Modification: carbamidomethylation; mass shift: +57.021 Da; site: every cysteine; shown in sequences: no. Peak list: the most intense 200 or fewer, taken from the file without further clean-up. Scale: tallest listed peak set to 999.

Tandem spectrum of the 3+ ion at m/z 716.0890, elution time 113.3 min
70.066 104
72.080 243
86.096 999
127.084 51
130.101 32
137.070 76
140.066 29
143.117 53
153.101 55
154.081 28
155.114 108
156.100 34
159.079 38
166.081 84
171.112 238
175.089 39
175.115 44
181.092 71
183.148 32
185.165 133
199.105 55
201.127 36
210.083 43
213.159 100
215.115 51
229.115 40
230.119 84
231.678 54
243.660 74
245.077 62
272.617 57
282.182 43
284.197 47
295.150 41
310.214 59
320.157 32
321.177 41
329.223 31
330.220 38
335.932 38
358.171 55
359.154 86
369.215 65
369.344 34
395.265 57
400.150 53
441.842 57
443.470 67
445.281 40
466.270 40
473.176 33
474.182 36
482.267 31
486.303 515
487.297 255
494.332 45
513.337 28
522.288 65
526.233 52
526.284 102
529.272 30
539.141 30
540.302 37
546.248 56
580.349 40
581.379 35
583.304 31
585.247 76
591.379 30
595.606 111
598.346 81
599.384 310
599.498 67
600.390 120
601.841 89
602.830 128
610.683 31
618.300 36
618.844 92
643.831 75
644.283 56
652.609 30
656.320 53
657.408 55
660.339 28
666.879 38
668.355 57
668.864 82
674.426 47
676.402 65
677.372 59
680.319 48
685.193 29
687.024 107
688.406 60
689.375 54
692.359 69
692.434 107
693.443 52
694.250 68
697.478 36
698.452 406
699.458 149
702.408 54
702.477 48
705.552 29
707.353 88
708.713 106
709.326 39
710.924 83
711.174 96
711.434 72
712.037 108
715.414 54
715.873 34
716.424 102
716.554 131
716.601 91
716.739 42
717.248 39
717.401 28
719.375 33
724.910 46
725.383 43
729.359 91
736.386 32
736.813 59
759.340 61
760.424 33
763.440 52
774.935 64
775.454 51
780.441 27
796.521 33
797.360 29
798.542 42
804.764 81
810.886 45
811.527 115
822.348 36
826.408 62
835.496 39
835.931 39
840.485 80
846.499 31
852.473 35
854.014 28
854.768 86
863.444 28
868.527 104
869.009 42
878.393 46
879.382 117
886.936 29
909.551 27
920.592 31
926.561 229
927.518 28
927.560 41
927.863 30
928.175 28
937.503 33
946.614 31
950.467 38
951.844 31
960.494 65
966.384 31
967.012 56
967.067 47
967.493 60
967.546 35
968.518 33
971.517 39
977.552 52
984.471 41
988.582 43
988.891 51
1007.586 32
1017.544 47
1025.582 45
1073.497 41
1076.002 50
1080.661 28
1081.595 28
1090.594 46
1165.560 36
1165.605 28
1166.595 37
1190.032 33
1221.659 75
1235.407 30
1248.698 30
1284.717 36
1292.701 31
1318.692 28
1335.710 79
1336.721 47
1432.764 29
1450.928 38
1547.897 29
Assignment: VAPTPLLK[Carbamyl]DELDIVIPTIR (prob. 0.40); or none of these (prob. 0.60)
Labelled peaks: 70.066 = imm P, 72.080 = imm V, 86.096 = imm L/I, 143.117 = a2, 153.101 = b2-H2O, 171.112 = b2, 185.165 = int IV-CO, 213.159 = int IV, 243.660 = y4++, 245.077 = int DE, 310.214 = int VIP, 369.215 = b4, 466.270 = b5, 486.303 = y4, 581.379 = y5-H2O, 599.384 = y5, 600.390 = y5 iso1, 601.841 = b11-H2O++, 668.355 = b12++, 674.426 = b7-H2O, 692.434 = b7, 693.443 = b7 iso1, 698.452 = y6, 699.458 = y6 iso1, 724.910 = b13++, 775.454 = y13-H2O++, 811.527 = y7, 846.499 = b8-NH3, 909.551 = y8-NH3, 926.561 = y8, 927.560 = y8 iso1, 977.552 = b18-H2O++, 988.582 = y17++, 1090.594 = b10-NH3, 1318.692 = b12-NH3, 1335.710 = b12, 1336.721 = b12 iso1

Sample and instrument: Origin (species): Morus alba. Digestion of the proteins employed trypsin. Spectra from 6550 iFunnel Q-TOF LC/MS, fragmentation method CID.